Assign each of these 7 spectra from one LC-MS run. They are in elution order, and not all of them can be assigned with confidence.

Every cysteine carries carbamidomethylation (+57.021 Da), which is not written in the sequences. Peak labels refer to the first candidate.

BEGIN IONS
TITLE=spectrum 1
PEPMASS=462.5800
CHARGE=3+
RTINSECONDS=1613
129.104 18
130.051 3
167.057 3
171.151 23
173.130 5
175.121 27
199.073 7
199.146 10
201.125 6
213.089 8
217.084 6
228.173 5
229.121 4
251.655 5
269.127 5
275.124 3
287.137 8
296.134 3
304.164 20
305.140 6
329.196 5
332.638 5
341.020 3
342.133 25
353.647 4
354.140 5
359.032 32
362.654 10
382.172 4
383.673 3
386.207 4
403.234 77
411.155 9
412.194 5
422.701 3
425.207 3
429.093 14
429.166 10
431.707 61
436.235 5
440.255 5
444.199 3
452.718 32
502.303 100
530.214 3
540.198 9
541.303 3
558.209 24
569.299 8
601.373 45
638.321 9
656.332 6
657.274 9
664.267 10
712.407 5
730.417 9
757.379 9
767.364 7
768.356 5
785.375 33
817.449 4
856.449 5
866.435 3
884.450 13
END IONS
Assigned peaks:
* 175.12 = y1
* 304.16 = y2
* 403.23 = y3
* 502.30 = y4
* 251.66 = y4(2+)
* 601.37 = y5
* 730.42 = y6
* 817.45 = y7
* 228.17 = b2
* 440.26 = b4
* 569.30 = b5
* 656.33 = b6
* 785.38 = b7
* 884.45 = b8
* 287.14 = y2-17
* 386.21 = y3-17
* 712.41 = y6-18
* 638.32 = b6-18
* 767.36 = b7-18
* 768.36 = b7-17
* 866.44 = b8-18
* 541.30 = a5
* 757.38 = a7
* 856.45 = a8
* 171.15 = internal VV-28
* 199.07 = internal ES-18
* 199.15 = internal VV
* 201.13 = internal EV-28
* 213.09 = internal PD
* 217.08 = internal ES
* 229.12 = internal EV
* 342.13 = internal PDE
* 429.17 = internal PDES
* 558.21 = internal PDESE
* 657.27 = internal PDESEV
Candidates:
1. KVPDESEVVVER [90%]
Formula: C59H100N16O22
Mass error: -1.2 ppm
Species: Homo sapiens

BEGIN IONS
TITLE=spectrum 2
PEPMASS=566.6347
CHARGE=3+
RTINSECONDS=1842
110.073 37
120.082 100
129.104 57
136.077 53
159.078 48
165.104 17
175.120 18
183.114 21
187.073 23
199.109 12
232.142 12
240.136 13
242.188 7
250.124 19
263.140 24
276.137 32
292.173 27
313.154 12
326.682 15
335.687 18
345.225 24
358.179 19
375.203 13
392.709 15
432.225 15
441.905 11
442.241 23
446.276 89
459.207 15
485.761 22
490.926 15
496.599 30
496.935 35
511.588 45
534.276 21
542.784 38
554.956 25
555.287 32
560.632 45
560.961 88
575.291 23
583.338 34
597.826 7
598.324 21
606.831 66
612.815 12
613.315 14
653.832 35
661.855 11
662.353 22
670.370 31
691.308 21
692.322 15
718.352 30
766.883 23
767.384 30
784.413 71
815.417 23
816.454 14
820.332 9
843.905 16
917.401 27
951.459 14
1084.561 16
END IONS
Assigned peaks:
* 175.12 = y1
* 232.14 = y2
* 345.23 = y3
* 446.28 = y4
* 583.34 = y5
* 292.17 = y5(2+)
* 670.37 = y6
* 335.69 = y6(2+)
* 784.41 = y7
* 392.71 = y7(2+)
* 442.24 = y8(2+)
* 485.76 = y9(2+)
* 1084.56 = y10
* 542.78 = y10(2+)
* 606.83 = y11(2+)
* 815.42 = b6
* 326.68 = y6-18(2+)
* 767.38 = y7-17
* 534.28 = y10-17(2+)
* 597.83 = y11-18(2+)
* 598.32 = y11-17(2+)
* 560.63 = prec-18(3+)
* 560.96 = prec-17(3+)
* 110.07 = imm(H)
Candidates:
1. (+43.01)-KQWKNSVNSHTIGR [85%]
2. KQWK(+43.01)NSVNSHTIGR [10%]
The peaks do not settle the modification site.
Formula: C72H116N26O22
Mass error: +3.8 ppm
Species: Homo sapiens

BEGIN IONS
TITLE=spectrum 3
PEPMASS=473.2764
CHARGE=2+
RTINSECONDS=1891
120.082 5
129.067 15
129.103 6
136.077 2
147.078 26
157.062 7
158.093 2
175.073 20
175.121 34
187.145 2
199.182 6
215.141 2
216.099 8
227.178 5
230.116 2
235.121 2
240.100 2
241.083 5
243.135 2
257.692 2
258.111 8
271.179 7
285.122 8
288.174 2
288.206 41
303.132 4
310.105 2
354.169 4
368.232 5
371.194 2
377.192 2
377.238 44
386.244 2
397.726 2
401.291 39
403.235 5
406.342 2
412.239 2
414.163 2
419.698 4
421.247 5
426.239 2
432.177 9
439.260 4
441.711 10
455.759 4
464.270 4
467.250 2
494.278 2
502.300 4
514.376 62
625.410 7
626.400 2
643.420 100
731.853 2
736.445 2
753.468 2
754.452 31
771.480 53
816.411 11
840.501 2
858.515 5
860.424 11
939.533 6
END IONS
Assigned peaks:
* 175.12 = y1
* 288.21 = y2
* 401.29 = y3
* 514.38 = y4
* 257.69 = y4(2+)
* 643.42 = y5
* 771.48 = y6
* 386.24 = y6(2+)
* 858.52 = y7
* 175.07 = b2
* 303.13 = b3
* 432.18 = b4
* 158.09 = y1-17
* 271.18 = y2-17
* 625.41 = y5-18
* 753.47 = y6-18
* 754.45 = y6-17
* 377.24 = y6-18(2+)
* 840.50 = y7-18
* 421.25 = y7-17(2+)
* 157.06 = b2-18
* 285.12 = b3-18
* 414.16 = b4-18
* 147.08 = a2
* 464.27 = prec-18(2+)
* 199.18 = internal LI-28
* 215.14 = internal EL-28
* 216.10 = internal SQ
* 227.18 = internal LI
* 230.12 = internal QE-28
* 240.10 = internal QE-18
* 243.14 = internal EL
* 258.11 = internal QE
* 371.19 = internal QEL
Candidates:
1. SSQELILR [99%]
Formula: C40H72N12O14
Mass error: +9.7 ppm
Species: Homo sapiens

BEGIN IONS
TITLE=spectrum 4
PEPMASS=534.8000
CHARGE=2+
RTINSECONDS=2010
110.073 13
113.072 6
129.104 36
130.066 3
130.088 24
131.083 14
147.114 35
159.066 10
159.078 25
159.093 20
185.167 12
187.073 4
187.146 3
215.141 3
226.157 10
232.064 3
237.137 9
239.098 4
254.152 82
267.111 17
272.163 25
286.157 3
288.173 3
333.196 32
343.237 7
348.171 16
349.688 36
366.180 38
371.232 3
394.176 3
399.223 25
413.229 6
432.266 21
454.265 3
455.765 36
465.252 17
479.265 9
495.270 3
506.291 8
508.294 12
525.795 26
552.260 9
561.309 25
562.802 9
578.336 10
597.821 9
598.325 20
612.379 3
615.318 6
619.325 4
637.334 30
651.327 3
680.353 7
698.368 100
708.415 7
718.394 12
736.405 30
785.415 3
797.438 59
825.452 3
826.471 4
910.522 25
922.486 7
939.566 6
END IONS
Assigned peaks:
* 147.11 = y1
* 333.20 = y2
* 432.27 = y3
* 561.31 = y4
* 698.37 = y5
* 349.69 = y5(2+)
* 797.44 = y6
* 399.22 = y6(2+)
* 910.52 = y7
* 455.77 = y7(2+)
* 506.29 = y8(2+)
* 159.08 = b2
* 272.16 = b3
* 371.23 = b4
* 508.29 = b5
* 637.33 = b6
* 736.41 = b7
* 922.49 = b8
* 129.10 = y1-18
* 130.09 = y1-17
* 680.35 = y5-18
* 254.15 = b3-18
* 619.33 = b6-18
* 718.39 = b7-18
* 131.08 = a2
* 343.24 = a4
* 708.42 = a7
* 525.80 = prec-18(2+)
* 187.15 = internal TL-28
* 215.14 = internal TL
* 237.14 = internal VH
* 267.11 = internal HE
* 286.16 = internal VW
* 348.17 = internal VHE-18
* 366.18 = internal VHE
* 465.25 = internal VHEV
* 479.27 = internal LVHE
* 552.26 = internal HEVW
* 110.07 = imm(H)
* 159.09 = imm(W)
Candidates:
1. GTLVHEVWK [99%]
Formula: C50H77N13O13
Mass error: +8.5 ppm
Species: Homo sapiens

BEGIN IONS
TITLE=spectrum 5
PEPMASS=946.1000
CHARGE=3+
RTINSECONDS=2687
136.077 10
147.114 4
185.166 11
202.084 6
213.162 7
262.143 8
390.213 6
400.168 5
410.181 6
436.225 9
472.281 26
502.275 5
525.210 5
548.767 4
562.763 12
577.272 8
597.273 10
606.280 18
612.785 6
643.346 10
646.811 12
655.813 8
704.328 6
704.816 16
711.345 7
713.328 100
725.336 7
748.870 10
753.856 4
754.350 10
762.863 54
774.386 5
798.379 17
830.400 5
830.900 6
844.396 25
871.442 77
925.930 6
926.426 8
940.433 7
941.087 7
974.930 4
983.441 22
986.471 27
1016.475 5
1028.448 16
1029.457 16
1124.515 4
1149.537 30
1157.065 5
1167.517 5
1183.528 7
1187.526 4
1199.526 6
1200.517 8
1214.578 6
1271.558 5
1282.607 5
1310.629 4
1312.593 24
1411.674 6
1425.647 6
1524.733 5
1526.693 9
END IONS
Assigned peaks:
* 147.11 = y1
* 262.14 = y2
* 472.28 = y4
* 643.35 = y6
* 774.39 = y7
* 871.44 = y8
* 436.23 = y8(2+)
* 986.47 = y9
* 1149.54 = y10
* 1312.59 = y11
* 1411.67 = y12
* 1526.69 = y13
* 1282.61 = y22(2+)
* 202.08 = b2
* 410.18 = b4
* 525.21 = b5
* 1124.52 = b10
* 562.76 = b10(2+)
* 606.28 = b11(2+)
* 1310.63 = b12
* 655.81 = b12(2+)
* 1425.65 = b13
* 713.33 = b13(2+)
* 762.86 = b14(2+)
* 844.40 = b15(2+)
* 925.93 = b16(2+)
* 983.44 = b17(2+)
* 597.27 = b11-18(2+)
* 646.81 = b12-18(2+)
* 704.33 = b13-18(2+)
* 704.82 = b13-17(2+)
* 753.86 = b14-18(2+)
* 754.35 = b14-17(2+)
* 974.93 = b17-17(2+)
* 940.43 = prec-17(3+)
* 400.17 = internal PMGN
* 136.08 = imm(Y)
* 926.43 = b16(2+)+i
Candidates:
1. NSAHDTDRNLSVDVYYDPMGNPLDK [99%]
Formula: C120H182N34O44S
Mass error: +0.4 ppm
Species: Homo sapiens

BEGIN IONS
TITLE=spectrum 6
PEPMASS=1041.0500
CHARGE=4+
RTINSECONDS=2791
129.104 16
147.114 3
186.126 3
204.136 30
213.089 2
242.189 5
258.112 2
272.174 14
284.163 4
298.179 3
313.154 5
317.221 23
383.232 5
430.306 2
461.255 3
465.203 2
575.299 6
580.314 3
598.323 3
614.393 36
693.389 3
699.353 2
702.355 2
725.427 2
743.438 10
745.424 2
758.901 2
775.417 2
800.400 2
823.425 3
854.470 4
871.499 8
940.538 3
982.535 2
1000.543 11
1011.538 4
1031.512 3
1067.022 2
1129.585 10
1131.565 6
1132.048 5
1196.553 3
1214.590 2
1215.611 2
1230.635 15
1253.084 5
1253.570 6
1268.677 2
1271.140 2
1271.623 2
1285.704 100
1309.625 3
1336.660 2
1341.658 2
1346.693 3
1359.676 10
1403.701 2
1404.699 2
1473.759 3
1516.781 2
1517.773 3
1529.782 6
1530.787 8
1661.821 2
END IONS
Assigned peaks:
* 147.11 = y1
* 204.14 = y2
* 317.22 = y3
* 430.31 = y4
* 614.39 = y6
* 743.44 = y7
* 871.50 = y8
* 1000.54 = y9
* 1129.59 = y10
* 1230.64 = y11
* 1359.68 = y12
* 1529.78 = y14
* 1530.79 = y29(2+)
* 129.10 = y1-18
* 186.13 = y2-18
* 725.43 = y7-18
* 854.47 = y8-17
* 982.54 = y9-18
* 1341.66 = y12-18
* 242.19 = internal KL
* 258.11 = internal EQ
* 298.18 = internal PSI
* 313.15 = internal PNT
Candidates:
1. ERQVFQKALGKLKPNTPFAATSSMGLETEEQEPSIIGK with an M+1 precursor [35%]
2. ERQVFQ(+0.98)KALGKLKPNTPFAATSSMGLETEEQEPSIIGK [20%]
3. ERQ(+0.98)VFQKALGKLKPNTPFAATSSMGLETEEQEPSIIGK [15%]
4. ERQVFQKALGKLKPN(+0.98)TPFAATSSMGLETEEQEPSIIGK [15%]
Species: Homo sapiens

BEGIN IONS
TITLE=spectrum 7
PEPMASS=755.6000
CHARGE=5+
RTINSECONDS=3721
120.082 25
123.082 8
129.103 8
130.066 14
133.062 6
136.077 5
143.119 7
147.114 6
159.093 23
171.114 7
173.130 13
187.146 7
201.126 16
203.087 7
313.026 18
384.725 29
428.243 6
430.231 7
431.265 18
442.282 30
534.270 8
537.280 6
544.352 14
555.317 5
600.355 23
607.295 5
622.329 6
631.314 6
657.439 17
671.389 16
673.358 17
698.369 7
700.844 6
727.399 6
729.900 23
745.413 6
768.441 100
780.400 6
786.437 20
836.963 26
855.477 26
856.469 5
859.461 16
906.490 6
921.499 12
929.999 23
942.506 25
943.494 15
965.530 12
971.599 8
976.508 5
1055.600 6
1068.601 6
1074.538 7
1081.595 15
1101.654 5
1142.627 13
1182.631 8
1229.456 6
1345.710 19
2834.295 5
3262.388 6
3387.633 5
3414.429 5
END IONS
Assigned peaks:
* 147.11 = y1
* 698.37 = y5
* 1068.60 = y9
* 1182.63 = y10
* 1345.71 = y11
* 673.36 = y11(2+)
* 729.90 = y12(2+)
* 786.44 = y13(2+)
* 836.96 = y14(2+)
* 930.00 = y15(2+)
* 965.53 = y16(2+)
* 600.36 = b10(2+)
* 129.10 = y1-18
* 780.40 = y6-17
* 921.50 = y15-17(2+)
* 1081.60 = b9-17
* 136.08 = imm(Y)
* 159.09 = imm(W)
Candidates:
1. (+42.01)-LKNLSRDTKTVTVNMTAWTIIYNGTLVHEVWK [90%]
Formula: C171H273N45O49S
Mass error: -9.0 ppm
Species: Homo sapiens

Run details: The sample analysed here came from Homo sapiens. For these spectra the fragmentation method was HCD.